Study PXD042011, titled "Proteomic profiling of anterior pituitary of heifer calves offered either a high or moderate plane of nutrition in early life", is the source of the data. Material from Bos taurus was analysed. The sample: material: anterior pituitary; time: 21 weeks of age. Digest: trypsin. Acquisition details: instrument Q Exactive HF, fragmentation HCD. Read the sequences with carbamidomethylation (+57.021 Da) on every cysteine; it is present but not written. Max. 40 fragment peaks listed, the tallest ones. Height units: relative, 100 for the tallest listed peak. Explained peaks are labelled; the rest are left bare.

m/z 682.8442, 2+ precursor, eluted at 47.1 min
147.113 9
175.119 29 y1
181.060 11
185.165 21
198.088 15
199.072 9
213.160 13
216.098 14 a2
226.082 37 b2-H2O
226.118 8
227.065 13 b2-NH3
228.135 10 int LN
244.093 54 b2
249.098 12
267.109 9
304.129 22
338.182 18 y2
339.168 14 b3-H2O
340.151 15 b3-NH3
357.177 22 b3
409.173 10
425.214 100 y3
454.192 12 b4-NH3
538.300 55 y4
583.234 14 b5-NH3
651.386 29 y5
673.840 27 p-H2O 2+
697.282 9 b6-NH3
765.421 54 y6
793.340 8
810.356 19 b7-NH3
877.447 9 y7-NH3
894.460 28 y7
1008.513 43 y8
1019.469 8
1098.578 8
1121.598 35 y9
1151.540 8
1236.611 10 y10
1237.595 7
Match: QDLNENLISYR
ID confidence: firm
Modified residues: none | Formula: C58H93N17O21 | Monoisotopic mass: 1363.6732 Da | Precursor mass error: +0.5 ppm | Cleavages seen: 10 of 10 | Order not fixed by the main ion series: none